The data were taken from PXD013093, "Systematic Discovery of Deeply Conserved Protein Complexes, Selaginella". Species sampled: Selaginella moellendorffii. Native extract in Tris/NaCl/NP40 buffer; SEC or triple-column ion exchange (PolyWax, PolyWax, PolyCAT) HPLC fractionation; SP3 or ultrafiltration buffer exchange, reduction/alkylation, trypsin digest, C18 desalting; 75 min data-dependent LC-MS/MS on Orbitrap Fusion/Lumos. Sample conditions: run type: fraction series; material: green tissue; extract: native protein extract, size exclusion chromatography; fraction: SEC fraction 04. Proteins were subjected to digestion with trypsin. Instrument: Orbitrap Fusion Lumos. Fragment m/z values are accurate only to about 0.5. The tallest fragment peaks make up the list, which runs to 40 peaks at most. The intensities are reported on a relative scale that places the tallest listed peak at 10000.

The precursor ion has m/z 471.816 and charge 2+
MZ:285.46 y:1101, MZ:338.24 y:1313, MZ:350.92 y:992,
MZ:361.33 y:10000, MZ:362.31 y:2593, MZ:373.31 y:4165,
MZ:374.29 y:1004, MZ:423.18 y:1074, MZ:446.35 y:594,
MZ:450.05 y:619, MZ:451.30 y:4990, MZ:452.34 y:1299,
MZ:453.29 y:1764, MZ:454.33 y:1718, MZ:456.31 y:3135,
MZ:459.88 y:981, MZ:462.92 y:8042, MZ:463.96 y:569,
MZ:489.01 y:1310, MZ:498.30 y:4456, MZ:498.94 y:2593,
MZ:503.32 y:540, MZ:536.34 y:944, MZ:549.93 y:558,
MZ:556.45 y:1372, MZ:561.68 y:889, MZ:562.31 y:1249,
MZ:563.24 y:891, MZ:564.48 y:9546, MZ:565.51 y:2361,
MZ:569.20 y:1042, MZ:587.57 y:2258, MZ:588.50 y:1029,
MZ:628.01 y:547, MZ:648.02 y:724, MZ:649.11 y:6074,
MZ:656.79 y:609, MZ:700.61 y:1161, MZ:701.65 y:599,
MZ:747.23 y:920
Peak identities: 361.33 y3 | 564.48 b5-H2O | 462.92 precursor-H2O²⁺ | 451.30 b4-H2O | 362.31 y3 iso1 | 565.51 b5-H2O iso1 | 587.57 y5 | 338.24 b3-H2O | 452.34 b4-H2O iso1 | 700.61 y6 | 588.50 y5 iso1 | 350.92 y6²⁺ | 701.65 y6 iso1
Rank 1: ELILITLK
Confidence: probable
Monoisotopic mass: 941.6161 Da | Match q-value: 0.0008 | Stretches of unproven order: E1-L2, T6-K8